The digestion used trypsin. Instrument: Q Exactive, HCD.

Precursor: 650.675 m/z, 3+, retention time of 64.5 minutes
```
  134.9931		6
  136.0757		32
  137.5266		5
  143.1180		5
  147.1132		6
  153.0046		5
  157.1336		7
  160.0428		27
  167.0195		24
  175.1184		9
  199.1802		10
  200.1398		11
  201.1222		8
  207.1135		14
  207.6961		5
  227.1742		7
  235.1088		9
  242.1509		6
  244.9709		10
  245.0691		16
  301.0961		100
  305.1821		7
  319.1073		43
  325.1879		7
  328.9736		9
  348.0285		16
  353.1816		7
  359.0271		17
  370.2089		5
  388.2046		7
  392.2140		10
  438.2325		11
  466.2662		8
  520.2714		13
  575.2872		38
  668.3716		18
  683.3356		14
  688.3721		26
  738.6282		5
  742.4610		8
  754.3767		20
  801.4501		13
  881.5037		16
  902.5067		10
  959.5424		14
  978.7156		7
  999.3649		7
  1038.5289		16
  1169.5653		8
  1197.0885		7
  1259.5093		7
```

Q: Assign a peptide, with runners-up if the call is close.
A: {"QAAVLGAGIMGGGIAYQSASK": "99%"}

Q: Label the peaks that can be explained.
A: 147.1132 [y1] | 305.1821 [y3] | 392.2140 [y4] | 520.2714 [y5] | 683.3356 [y6] | 754.3767 [y7] | 1038.5289 [y11] | 1169.5653 [y12] | 370.2089 [b4] | 668.3716 [b8] | 353.1816 [b4-NH3] | 466.2662 [b5-NH3] | 242.1509 [internal AAV] | 136.0757 [immonium Y]

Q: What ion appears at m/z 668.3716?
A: The ion observed at m/z 668.3716 is b8. It represents the first 8 residues (QAAVLGAG), charge 1+.